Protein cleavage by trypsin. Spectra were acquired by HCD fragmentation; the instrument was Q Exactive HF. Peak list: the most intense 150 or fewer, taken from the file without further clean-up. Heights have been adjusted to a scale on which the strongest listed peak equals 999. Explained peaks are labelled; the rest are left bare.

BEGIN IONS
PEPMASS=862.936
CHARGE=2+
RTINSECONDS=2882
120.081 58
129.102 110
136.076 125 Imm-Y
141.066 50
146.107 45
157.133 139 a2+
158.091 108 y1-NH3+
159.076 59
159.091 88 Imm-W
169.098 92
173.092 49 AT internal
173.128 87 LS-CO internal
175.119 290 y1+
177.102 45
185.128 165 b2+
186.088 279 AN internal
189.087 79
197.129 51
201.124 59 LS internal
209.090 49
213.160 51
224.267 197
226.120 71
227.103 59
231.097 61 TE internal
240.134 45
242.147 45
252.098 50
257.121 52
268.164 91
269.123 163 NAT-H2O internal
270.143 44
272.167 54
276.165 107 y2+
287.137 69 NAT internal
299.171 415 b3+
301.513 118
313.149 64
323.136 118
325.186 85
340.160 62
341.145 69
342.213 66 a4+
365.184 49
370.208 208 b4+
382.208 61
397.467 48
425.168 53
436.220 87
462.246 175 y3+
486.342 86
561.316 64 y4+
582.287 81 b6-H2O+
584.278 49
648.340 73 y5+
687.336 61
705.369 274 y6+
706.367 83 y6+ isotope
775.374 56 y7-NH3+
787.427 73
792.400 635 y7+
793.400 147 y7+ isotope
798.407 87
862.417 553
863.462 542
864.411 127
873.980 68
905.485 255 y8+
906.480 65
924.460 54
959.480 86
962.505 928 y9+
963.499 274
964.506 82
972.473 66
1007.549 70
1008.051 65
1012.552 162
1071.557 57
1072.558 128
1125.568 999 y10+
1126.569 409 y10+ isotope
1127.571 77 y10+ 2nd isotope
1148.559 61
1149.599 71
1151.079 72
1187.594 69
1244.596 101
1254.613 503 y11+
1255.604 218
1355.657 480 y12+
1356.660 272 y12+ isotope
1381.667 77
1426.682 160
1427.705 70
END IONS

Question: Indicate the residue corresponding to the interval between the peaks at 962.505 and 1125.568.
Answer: Between the peaks lies a gap of 163.063, matching tyrosine (Y), for which the residue mass is 163.063.

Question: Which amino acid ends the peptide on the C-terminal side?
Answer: That is arginine (R).

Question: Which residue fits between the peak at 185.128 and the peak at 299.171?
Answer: A difference of 114.043 is observed; it matches asparagine (N), residue mass 114.043.

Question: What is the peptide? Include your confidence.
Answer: LANATEYGLSGSVWTR [very strong]